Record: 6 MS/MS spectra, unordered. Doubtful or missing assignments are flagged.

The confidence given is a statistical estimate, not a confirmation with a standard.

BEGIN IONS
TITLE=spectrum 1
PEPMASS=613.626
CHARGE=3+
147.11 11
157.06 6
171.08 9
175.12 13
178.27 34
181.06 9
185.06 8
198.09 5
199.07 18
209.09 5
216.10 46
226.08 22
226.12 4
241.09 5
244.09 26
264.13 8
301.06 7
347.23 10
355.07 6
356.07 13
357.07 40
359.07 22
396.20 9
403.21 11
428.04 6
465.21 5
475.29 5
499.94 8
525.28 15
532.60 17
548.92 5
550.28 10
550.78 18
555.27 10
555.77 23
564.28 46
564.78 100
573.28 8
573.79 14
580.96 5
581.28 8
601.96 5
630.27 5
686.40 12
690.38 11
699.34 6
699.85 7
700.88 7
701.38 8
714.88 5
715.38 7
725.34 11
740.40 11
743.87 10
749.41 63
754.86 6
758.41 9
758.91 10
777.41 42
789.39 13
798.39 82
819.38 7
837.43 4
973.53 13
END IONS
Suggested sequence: NEPTTRS[+79.9663]PVSSQQSLK - 90% or NEPTT[+79.9663]RSPVSSQQSLK - 10%
The site of the modification is ambiguous.
Labelled peaks, taking the likeliest candidate:
- y1, 147.11
- y3, 347.23
- y4, 475.29
- y6, 690.38
- y7, 777.41
- y9, 973.53
- y14^2+, 798.39
- y14^3+, 532.60
- b2, 244.09
- b6, 699.34
- y13-H3PO4^2+, 700.88
- y14-H3PO4^2+, 749.41
- y14-H2O^2+, 789.39
- b2-H2O, 226.08
- a2, 216.10
- y13-H3PO4^2+ iso1, 701.38

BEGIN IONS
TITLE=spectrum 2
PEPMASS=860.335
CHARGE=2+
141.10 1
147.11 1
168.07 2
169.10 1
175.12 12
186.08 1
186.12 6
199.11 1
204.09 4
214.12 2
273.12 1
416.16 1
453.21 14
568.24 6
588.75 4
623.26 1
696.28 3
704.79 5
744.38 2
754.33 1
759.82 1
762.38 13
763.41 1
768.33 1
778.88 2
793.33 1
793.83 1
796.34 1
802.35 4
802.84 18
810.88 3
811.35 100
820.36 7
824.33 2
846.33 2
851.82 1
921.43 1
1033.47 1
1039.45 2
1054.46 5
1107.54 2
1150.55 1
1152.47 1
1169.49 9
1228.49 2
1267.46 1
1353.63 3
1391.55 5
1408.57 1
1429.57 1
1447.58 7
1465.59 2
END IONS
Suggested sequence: NVYS[+79.9663]SSRYDDYDR - 85% or NVYSS[+79.9663]SRYDDYDR - 5% or NVYSSS[+79.9663]RYDDYDR - 5%
The site of the modification is ambiguous.
Labelled peaks, taking the likeliest candidate:
- y1, 175.12
- y3, 453.21
- y4, 568.24
- y6, 846.33
- y9^2+, 588.75
- b2, 214.12
- b10, 1267.46
- y2-NH3, 273.12
- y10-H3PO4^2+, 623.26
- y11-H3PO4, 1408.57
- y11-H3PO4^2+, 704.79
- y12-H3PO4^2+, 754.33
- b9-H3PO4, 1054.46
- b10-H3PO4, 1169.49
- b12-H3PO4, 1447.58
- a2, 186.12
- parent-H3PO4^2+, 811.35
- parent-NH3^2+, 851.82

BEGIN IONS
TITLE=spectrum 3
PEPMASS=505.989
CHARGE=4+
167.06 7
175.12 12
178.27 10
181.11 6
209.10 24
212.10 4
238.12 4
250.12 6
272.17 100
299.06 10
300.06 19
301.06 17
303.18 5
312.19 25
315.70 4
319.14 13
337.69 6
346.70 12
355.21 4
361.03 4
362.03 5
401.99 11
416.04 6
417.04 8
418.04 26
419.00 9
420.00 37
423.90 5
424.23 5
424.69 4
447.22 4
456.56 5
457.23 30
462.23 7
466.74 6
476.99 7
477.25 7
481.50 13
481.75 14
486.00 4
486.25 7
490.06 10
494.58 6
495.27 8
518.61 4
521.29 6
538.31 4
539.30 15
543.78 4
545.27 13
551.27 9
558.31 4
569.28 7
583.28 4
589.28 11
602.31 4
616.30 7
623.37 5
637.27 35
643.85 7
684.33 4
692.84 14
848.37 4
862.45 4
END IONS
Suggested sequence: HATGKKS[+79.9663]PAKSPNPST[+79.9663]PR - 85% or HATGKKS[+79.9663]PAKSPNPS[+79.9663]TPR - 5%
The site of the modification is ambiguous.
Labelled peaks, taking the likeliest candidate:
- y1, 175.12
- y2, 272.17
- y5, 637.27
- y5^2+, 319.14
- y7, 848.37
- y7^2+, 424.69
- y11^2+, 616.30
- b2, 209.10
- b5, 495.27
- b6, 623.37
- b6^2+, 312.19
- b10^2+, 543.78
- b13^2+, 692.84
- b13^3+, 462.23
- b14^3+, 494.58
- y3-H3PO4, 355.21
- y5-H3PO4, 539.30
- b6-H2O^2+, 303.18
- b7-H3PO4^2+, 346.70
- b11-H3PO4^2+, 538.31
- b13-H3PO4^2+, 643.85
- b13-NH3^2+, 684.33
- a2, 181.11
- parent-H3PO4^4+, 481.50
- int PN, 212.10
- parent-H3PO4^4+ iso1, 481.75

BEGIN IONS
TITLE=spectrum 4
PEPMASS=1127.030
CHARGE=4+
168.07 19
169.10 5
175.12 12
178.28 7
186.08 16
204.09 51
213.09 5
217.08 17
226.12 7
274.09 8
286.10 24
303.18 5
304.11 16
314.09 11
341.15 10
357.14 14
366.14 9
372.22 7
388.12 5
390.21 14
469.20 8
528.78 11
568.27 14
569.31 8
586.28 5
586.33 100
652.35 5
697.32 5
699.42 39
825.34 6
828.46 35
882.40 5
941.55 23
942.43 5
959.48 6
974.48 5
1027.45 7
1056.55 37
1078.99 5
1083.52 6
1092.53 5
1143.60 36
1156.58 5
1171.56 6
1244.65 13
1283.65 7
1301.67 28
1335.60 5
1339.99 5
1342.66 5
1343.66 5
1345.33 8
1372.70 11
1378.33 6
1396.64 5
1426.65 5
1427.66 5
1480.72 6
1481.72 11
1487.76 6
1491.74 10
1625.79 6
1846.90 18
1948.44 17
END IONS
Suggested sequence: unidentified

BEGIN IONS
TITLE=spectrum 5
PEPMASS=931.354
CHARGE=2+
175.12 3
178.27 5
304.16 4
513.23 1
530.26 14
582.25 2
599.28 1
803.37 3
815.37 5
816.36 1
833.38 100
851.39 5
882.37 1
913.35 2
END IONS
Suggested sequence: unidentified

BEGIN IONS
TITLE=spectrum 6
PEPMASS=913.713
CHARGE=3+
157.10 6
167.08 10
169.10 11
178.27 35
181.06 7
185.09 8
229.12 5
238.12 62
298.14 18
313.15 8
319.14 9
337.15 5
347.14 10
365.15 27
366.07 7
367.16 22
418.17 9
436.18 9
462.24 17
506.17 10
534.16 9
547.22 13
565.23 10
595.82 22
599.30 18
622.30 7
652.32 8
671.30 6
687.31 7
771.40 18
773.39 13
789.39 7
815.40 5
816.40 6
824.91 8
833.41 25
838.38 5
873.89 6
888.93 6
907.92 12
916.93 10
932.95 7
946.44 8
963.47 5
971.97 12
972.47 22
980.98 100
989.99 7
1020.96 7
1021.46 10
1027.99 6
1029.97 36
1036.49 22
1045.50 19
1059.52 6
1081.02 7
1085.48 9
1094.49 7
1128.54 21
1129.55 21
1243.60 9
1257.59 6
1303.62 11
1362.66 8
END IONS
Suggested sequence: no confident match

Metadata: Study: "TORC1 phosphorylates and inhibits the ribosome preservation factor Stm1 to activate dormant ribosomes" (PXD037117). The study's record names Saccharomyces cerevisiae and Homo sapiens. Note that the instrument was Orbitrap Fusion Lumos.